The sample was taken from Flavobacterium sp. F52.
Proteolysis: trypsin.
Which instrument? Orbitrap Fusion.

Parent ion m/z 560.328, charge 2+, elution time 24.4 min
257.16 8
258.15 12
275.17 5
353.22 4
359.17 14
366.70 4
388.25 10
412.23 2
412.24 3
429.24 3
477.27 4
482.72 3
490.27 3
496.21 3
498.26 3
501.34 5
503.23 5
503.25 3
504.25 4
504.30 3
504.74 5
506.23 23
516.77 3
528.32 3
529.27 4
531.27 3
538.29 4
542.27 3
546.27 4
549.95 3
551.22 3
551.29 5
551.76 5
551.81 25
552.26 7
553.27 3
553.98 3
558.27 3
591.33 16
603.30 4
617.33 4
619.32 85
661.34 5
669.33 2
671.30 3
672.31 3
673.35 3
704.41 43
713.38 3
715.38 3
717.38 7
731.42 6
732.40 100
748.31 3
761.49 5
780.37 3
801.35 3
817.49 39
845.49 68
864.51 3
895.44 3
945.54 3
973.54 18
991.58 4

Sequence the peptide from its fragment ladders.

Precursor m/z 560.328 at 2+ works out to 1118.641 Da neutral mass.

For the y series, read from the C-terminus and start from water plus a proton (19.018):
y2 275.17: +256.15 = a gap that may be K + Q (this step gives no order)
y3 388.25: +113.08 = L/I
y4 501.34: +113.09 = L/I
y6 761.49: +260.15 = a gap that may be F + L/I (this step gives no order)
Last y ion to MH+: 358.16 = a stretch that the mass alone does not identify

b series, read from the N-terminus, starting from a proton (1.007):
b? 359.17: +358.16 = a stretch that the mass alone does not identify
b? 506.23: +147.06 = F
b? 619.32: +113.09 = L/I
b? 732.40: +113.08 = L/I
b? 845.49: +113.09 = L/I
b? 973.54: +128.05 = Q
From the last b ion up to MH+ less water: 128.10 = K

What the steps support is [gap 358.16]FLLLQK; they leave the rest open. L = Leu or Ile.

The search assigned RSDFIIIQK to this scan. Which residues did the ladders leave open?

Gap 358.16 -> RSD (358.160)
Peptide mass: 1118.645 Da (calculated).

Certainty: confident, 99%
Marked peaks:
mz,ion
257.16,y2-H2O+
258.15,y2-NH3+
275.17,y2+
359.17,b3+
366.70,b6++
388.25,y3+
501.34,y4+
506.23,b4+
551.81,parent-NH3++
591.33,a5+
619.32,b5+
704.41,a6+
732.40,b6+
761.49,y6+
817.49,a7+
845.49,b7+
945.54,y8-H2O+
973.54,b8+